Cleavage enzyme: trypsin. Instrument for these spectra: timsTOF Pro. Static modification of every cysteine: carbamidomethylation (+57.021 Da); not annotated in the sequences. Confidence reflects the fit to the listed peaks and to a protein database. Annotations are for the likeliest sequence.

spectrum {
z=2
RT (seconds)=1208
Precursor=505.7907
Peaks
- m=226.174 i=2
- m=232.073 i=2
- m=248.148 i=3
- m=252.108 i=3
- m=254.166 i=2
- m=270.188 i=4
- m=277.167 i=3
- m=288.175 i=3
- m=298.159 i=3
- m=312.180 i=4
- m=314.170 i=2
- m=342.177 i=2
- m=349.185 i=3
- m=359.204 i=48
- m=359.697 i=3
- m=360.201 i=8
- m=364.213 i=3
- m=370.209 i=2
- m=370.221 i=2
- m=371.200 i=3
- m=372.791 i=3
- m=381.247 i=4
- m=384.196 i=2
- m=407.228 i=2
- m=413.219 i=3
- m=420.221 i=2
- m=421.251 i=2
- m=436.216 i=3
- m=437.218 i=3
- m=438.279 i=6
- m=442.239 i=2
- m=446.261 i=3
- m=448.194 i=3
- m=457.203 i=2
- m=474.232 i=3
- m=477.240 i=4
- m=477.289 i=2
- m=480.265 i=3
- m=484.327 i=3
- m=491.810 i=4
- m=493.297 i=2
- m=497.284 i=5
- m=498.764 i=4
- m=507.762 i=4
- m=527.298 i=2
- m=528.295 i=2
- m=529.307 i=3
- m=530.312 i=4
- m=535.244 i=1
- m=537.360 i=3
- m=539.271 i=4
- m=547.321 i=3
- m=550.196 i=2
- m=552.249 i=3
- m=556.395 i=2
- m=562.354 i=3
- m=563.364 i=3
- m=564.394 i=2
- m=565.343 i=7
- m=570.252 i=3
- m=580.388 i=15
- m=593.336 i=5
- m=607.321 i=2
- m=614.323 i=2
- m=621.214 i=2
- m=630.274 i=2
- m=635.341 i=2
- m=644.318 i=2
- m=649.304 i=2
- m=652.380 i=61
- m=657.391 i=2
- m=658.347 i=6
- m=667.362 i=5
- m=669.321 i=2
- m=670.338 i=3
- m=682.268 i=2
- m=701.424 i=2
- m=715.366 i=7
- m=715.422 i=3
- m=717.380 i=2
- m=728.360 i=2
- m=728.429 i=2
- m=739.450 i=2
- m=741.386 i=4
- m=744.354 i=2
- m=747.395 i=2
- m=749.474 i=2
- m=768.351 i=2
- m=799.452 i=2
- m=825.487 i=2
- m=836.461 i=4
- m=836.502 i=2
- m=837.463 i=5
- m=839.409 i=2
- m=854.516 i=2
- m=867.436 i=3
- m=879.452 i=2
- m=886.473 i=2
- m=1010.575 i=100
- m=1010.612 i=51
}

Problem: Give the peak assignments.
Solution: 359.204 = y3 +PSR; 474.232 = y4 +D; 741.386 = y7 +PAV; 371.200 = y7(2+); 270.188 = b2 +RL; 438.279 = b4 +PA; 537.360 = b5 +V; 652.380 = b6 +D; 836.461 = b8 +PS; 342.177 = y3-NH3; 457.203 = y4-NH3; 837.463 = y8-NH3; 421.251 = b4-NH3; 635.341 = b6-NH3; 497.284 = p-NH3(2+); 1010.575 = p; 381.247 = int LPAV

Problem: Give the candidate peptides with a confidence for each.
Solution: RLPAVDPSR [98%]

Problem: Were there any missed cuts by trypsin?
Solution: The sequence shows 1: after R1.

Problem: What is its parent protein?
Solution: Na(+)/H(+) antiporter NhaA (nhaA, Q9AAZ2), residues 387 to 395.

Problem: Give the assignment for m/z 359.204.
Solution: mz=359.204; ion=y3; description=the last 3 residues (PSR), charge 1+